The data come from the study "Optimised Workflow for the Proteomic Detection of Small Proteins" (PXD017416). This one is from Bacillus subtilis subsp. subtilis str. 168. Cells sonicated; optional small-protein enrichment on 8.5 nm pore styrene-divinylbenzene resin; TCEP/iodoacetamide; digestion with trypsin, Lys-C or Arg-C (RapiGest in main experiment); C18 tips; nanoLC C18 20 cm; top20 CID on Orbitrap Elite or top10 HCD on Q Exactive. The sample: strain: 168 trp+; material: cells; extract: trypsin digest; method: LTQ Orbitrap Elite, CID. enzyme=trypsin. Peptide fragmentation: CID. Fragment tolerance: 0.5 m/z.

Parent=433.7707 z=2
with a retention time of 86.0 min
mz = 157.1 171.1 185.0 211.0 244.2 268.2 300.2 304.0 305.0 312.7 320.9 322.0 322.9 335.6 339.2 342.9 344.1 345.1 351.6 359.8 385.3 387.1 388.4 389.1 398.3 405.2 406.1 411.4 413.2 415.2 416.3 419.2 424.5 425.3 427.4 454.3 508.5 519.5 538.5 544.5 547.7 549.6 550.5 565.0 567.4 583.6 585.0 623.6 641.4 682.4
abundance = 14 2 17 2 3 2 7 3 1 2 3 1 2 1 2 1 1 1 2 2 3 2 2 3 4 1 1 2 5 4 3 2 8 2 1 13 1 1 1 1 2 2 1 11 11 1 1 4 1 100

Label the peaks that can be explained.
682.4 → y6
185.0 → b2
157.1 → a2
454.3 → y4
567.4 → y5
424.5 → prec-H2O++
300.2 → b3
413.2 → b4
623.6 → b6
398.3 → y7++
244.2 → y2
385.3 → a4

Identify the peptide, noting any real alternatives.
  ALDLPLPK, near certain, 99%

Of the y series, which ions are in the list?
y2, y4, y5, y6 and y7.

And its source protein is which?
Methionine--tRNA ligase (metG, P37465), residues 290 to 297.

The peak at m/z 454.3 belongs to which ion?
What appears at m/z 454.3 is y4, namely the last 4 residues (PLPK), charge 1+.

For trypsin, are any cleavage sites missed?
Zero.